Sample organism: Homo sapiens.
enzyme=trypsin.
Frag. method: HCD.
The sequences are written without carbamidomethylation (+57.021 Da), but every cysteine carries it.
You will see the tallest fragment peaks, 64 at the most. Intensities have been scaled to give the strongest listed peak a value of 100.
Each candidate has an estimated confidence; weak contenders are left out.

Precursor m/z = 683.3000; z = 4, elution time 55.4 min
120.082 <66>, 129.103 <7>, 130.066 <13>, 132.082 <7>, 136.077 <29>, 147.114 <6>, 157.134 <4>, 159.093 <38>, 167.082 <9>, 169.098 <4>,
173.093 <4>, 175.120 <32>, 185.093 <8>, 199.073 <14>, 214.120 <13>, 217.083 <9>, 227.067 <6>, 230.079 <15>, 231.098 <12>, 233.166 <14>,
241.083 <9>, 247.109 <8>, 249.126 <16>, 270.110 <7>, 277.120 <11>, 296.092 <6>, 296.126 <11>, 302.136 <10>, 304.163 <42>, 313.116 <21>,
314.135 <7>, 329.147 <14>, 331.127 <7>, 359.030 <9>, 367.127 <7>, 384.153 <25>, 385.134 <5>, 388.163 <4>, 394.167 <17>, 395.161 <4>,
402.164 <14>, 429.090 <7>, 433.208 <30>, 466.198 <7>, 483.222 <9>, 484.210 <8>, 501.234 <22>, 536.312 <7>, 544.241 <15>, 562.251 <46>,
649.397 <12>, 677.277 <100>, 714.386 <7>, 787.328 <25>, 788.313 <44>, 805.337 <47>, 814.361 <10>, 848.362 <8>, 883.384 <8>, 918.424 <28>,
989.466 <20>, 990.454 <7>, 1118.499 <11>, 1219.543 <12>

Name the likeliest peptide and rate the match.
VNDTAPSEFSNWYTEALQDEEER, probability 0.90

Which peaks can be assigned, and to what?
120.082  Imm-F
136.077  Imm-Y
159.093  Imm-W
167.082  int PS-18
169.098  int AP
173.093  int TA
175.120  y(1)
185.093  int PS
199.073  int DT-18
214.120  b(2)
217.083  int DT
230.079  int ND
231.098  int TE
249.126  int EF-28
277.120  int EF
296.126  int PSE-18
302.136  int TEA
304.163  y(2)
313.116  int NDT-18
314.135  int PSE
329.147  b(3)
331.127  int NDT
388.163  int SNW
394.167  y(6)-18^2
402.164  int NDTA
433.208  y(3)
483.222  b(5)-18
484.210  b(5)-17
501.234  b(5)
544.241  y(4)-18
562.251  y(4)
677.277  y(5)
787.328  y(6)-18
788.313  y(6)-17
805.337  y(6)
814.361  b(8)
918.424  y(7)
989.466  y(8)
1118.499  y(9)
1219.543  y(10)